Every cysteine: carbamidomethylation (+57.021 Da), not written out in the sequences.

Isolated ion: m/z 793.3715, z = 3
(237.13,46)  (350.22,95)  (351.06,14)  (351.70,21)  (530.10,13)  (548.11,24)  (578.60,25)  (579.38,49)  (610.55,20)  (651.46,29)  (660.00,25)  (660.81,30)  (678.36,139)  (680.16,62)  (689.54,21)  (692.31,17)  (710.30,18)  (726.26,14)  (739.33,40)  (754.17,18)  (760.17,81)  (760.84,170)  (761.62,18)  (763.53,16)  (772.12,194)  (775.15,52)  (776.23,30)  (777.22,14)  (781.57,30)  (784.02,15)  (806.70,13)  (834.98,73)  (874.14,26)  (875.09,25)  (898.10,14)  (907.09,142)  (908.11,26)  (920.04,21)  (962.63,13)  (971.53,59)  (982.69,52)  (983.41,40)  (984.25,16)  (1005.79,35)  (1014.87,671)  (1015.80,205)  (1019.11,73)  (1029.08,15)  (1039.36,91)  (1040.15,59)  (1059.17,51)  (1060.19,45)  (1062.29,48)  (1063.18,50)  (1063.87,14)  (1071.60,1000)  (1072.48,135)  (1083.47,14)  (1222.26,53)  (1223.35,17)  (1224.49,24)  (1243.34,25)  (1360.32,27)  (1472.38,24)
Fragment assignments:
* 237.13 = b2
* 350.22 = b3
* 548.11 = b5-H2O
* 760.84 = y20+++
* 834.98 = y14++
* 874.14 = y7
* 907.09 = y16++
* 971.53 = y17++
* 1014.87 = y18++
* 1059.17 = y9
* 1062.29 = y19-H2O++
* 1071.60 = y19++
* 1222.26 = y10
* 1223.35 = y10 M+1
* 1472.38 = y12
Top hit: VHISEGSPVLHYGQSCFEGM(ox)K (prob. 0.99)
Mods: oxidation on M20
Chemical formula: C103H156N28O33S2
Precursor mass error: +4.0 ppm
Share of listed intensity explained: 55%
Backbone bonds with an ion: 10 of 20
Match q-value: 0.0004
From protein: Branched-chain-amino-acid aminotransferase (C8U37_1301, A0A2T5I8S7)
Taxon: Trichococcus patagoniensis
Precursor neutral mass: 2377.093 Da
Order not fixed by the main ion series: G6-S7, P8-V9, L10-H11, G13-Q14, S15-K21

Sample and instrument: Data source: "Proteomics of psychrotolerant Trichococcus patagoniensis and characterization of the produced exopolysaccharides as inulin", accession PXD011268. The biological source of the sample is Trichococcus patagoniensis. Cells lysed by French press; 40 µg protein run briefly on SDS gel, Coomassie stained, reduced and carbamidomethylated, cut into 4 slices, in-gel trypsin digestion; nanoLC–LTQ-Orbitrap XL MS/MS. The sample: strain: DSM 18806T; material: cells; treatment: growth at 0 °C; extract: French press lysate, in-gel tryptic digest; fraction: gel slice c. Proteins were proteolysed with trypsin. Note that fragmentation was by CID. The fragment scans are low resolution (about ±0.5 m/z).